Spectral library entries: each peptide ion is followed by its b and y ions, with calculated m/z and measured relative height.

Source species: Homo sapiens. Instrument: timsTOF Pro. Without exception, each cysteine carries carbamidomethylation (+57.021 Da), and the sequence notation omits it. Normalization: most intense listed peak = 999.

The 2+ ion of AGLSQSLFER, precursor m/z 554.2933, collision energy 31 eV
304.162 <327> y2
329.182 <207> b4
451.230 <185> y3
544.273 <96> b6
564.314 <87> y4
651.346 <999> y5
779.405 <197> y6
866.437 <917> y7
979.521 <248> y8
1036.542 <212> y9

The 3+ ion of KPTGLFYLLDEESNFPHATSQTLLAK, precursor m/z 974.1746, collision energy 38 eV
497.308 <858> b5
545.366 <999> y5
583.830 <818> y11²⁺
804.401 <173> b14²⁺
807.440 <378> b7
861.504 <503> y8
920.524 <590> b8
926.462 <763> b16²⁺
944.458 <527> y17²⁺
1030.510 <629> b18²⁺
1166.653 <488> y11
1277.678 <315> b11
1427.764 <330> y13

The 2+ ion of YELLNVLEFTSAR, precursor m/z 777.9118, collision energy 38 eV
293.113 <857> b2
333.188 <567> y3
406.197 <935> b3
434.236 <535> y4
519.281 <638> b4
581.304 <574> y5
633.324 <470> b5
710.347 <999> y6
732.393 <387> b6
823.431 <921> y7
845.477 <464> b7
922.499 <335> y8
1036.542 <432> y9
1149.626 <606> y10
1262.710 <412> y11
1391.753 <619> y12

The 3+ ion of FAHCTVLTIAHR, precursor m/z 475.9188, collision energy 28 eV
312.178 <729> y2
356.172 <738> b3
383.215 <721> y3
465.729 <999> b8²⁺
496.299 <721> y4
516.202 <404> b4
597.347 <420> y5
617.250 <761> b5
710.431 <500> y6
716.318 <380> b6
809.499 <484> y7
829.403 <761> b7
910.547 <357> y8
1070.578 <611> y9

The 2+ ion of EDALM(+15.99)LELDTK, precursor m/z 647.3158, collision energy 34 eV
245.077 <333> b2
248.160 <162> y2
316.114 <212> b3
363.187 <525> y3
429.198 <132> b4
476.271 <845> y4
576.233 <186> b5
605.314 <711> y5
689.317 <223> b6
718.398 <999> y6
818.360 <197> b7
865.434 <711> y7
978.518 <376> y8
1049.555 <281> y9
1164.582 <136> y10

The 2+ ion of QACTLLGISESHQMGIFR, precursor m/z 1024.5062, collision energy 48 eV
574.265 <834> b5
623.333 <834> y5
687.349 <773> b6
744.371 <391> b7
857.455 <793> b8
888.451 <793> y7
944.487 <659> b9
975.483 <608> y8
1104.526 <443> y9
1191.557 <999> y10
1361.663 <206> y12
1474.747 <598> y13

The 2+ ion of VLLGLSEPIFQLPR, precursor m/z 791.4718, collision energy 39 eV
272.172 <440> y2
383.265 <999> b4
496.349 <290> b5
660.383 <331> y5
712.424 <543> b7
773.467 <285> y6
870.520 <513> y7
999.562 <461> y8
1069.629 <543> b10
1086.594 <285> y9
1256.700 <197> y11
1369.784 <440> y12